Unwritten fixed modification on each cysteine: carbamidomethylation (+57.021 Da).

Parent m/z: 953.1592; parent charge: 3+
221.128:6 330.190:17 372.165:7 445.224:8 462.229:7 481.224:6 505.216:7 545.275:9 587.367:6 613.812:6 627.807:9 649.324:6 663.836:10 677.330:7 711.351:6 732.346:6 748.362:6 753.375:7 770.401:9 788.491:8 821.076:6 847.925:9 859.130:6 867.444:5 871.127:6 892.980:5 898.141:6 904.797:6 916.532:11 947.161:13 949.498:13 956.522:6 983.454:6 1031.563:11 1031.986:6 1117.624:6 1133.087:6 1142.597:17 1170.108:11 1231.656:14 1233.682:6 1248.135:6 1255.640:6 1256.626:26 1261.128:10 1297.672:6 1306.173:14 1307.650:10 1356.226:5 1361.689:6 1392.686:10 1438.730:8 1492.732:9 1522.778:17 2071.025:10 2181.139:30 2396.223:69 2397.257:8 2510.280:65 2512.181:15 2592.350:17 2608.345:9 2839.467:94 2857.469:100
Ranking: not identified

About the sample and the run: organism=Flavobacterium johnsoniae. Protease: trypsin. Data were collected on timsTOF Pro.